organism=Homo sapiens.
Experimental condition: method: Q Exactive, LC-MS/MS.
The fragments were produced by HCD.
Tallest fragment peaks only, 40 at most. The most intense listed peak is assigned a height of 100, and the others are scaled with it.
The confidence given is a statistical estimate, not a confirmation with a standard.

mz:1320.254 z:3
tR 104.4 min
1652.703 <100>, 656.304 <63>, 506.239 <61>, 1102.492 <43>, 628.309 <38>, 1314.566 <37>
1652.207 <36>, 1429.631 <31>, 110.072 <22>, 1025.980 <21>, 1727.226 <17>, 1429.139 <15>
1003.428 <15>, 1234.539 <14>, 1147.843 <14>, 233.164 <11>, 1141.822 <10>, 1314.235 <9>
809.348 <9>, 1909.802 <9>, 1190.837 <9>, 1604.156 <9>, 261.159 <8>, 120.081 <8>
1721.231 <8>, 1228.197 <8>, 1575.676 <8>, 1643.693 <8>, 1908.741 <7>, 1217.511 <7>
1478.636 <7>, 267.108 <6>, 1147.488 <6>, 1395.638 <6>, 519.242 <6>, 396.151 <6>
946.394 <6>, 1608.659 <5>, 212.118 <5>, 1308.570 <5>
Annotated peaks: 506.24 -> y4; 809.35 -> y7 +STD; 946.39 -> y8 +H; 1003.43 -> y9 +G; 1102.49 -> y10 +V; 1217.51 -> y11 +D; 1652.21 -> y31²⁺; 261.16 -> b2 +FL; 519.24 -> b4 +EE; 656.30 -> b5 +H; 1025.98 -> b19²⁺; 1429.14 -> b26²⁺; 1478.64 -> b27²⁺ +V; 1575.68 -> b29²⁺ +GH; 1727.23 -> b32²⁺ +STD; 1643.69 -> y31-NH3²⁺; 233.16 -> a2; 628.31 -> a5; 1314.24 -> prec-H2O³⁺; 1314.57 -> prec-NH3³⁺; 267.11 -> internal EH; 396.15 -> internal EEH; 110.07 -> Imm-H; 120.08 -> Imm-F; 1429.63 -> b26²⁺ iso1; 1652.70 -> y31²⁺ iso1
Assignment: FLEEHPGGEEVLREQAGGDATENFEDVGHSTDAREM [90%]
Mods: none
Chemical formula: C165H248N48O64S
Theoretical neutral mass: 3957.7348 Da
Intensity explained: 84%
Bonds covered: 10 of 35
Source protein: Cytochrome b5 (CYB5A, P00167)
Position in protein: 40-75
Organism: Homo sapiens
Measured neutral mass: 3957.740 Da
Stretches of unproven order: F1-L2, P6-D19, A20-E25, S30-D32, A33-M36